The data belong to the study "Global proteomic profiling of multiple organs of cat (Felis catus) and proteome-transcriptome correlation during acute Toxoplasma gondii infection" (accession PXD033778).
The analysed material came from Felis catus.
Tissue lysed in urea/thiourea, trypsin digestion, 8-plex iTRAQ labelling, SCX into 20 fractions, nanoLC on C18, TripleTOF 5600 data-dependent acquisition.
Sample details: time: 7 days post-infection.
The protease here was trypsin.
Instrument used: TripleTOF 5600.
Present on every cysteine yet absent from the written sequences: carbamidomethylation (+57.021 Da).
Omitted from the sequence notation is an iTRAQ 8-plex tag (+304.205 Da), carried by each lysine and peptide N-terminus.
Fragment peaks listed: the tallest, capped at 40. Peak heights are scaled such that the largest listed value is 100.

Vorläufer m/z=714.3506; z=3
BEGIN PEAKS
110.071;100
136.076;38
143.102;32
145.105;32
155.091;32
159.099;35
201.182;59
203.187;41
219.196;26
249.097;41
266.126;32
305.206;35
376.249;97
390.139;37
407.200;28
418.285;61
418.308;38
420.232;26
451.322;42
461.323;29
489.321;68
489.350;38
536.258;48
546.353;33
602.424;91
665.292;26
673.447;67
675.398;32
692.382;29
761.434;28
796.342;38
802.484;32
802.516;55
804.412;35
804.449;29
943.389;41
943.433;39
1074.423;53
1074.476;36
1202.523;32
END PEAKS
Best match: ALIAEHQMFMEEMTR (99%)
Mods: only the fixed ones; Formula: C85[13C]7H149N24[15N]O27S3; Theoretical neutral mass: 2140.0422 Da; Mass error: -5.7 ppm; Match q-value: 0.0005; From protein: Microtubule actin crosslinking factor 1 (MACF1, A0ABI8AGN4); Taxon: Felis catus; Measured neutral mass: 2140.030 Da
Ions assigned:
110.071: imm H
376.249: b1
602.424: b3
673.447: b4
1074.423: y8
536.258: y4
943.389: y7
796.342: y6
802.484: b5
1202.523: y9
407.200: y3
665.292: y5